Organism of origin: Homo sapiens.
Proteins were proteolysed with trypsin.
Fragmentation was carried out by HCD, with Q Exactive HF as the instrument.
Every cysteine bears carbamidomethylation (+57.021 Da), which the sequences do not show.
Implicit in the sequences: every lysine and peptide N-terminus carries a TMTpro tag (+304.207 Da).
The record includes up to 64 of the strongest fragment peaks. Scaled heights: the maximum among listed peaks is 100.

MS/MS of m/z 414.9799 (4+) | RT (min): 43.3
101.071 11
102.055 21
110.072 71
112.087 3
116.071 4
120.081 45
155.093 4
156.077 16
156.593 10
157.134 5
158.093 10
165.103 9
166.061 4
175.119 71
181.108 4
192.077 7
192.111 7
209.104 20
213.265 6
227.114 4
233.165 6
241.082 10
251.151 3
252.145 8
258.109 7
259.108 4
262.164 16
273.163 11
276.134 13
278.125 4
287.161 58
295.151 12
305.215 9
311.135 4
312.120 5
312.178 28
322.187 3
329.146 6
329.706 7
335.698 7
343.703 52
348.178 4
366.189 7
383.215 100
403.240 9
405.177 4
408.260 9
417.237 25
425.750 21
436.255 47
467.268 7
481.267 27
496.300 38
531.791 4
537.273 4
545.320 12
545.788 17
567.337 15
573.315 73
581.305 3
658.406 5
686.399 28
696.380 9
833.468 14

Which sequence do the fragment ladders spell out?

The precursor, m/z 414.9799 with charge state 4+, has neutral mass 1655.890 Da.

y series (read from the C-terminus; start 19.018, water plus a proton):
y1 175.119: +156.101 = R
y2 312.178: +137.059 = H
y3 383.215: +71.037 = A
y4 496.300: +113.085 = L/I
y5 567.337: +71.037 = A
y6 696.380: +129.043 = E
From the last y ion up to MH+: 960.52 = residues not identified by this step

From a start of one proton (1.007), the b ions read from the N-terminal end:
b1 436.255: +435.248 = M with the terminal +304.21
b2 573.315: +137.060 = H
b3 686.399: +113.084 = L/I
b4 833.468: +147.069 = F

From b 833.468, y 696.380 and the neutral mass: 128.06 = Q

Assigned peptide MHLFQEAIAHR, theoretical mass 1655.889 Da. The mass differences alone cannot distinguish L from I.

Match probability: 0.99
Peaks accounted for:
175.119 → y1 +R
312.178 → y2 +H
156.593 → y2^2
383.215 → y3 +A
192.111 → y3^2
496.300 → y4 +I
567.337 → y5 +A
696.380 → y6 +E
436.255 → b1 +M
573.315 → b2 +H
287.161 → b2^2
686.399 → b3 +L
343.703 → b3^2
833.468 → b4 +F
417.237 → b4^2
481.267 → b5^2 +Q
545.788 → b6^2 +E
581.305 → b7^2 +A
158.093 → y1-NH3
295.151 → y2-NH3
366.189 → y3-NH3
537.273 → b6-NH3^2
408.260 → a1
545.320 → a2
658.406 → a3
181.108 → AH-CO internal
209.104 → AH internal
251.151 → HL internal
258.109 → QE internal
276.134 → FQ internal
311.135 → QEA-H2O internal
322.187 → IAH internal
329.146 → QEA internal
405.177 → FQE internal
101.071 → immonium Q
102.055 → immonium E
110.072 → immonium H
112.087 → immonium R-NH3
120.081 → immonium F
305.215 → tag ion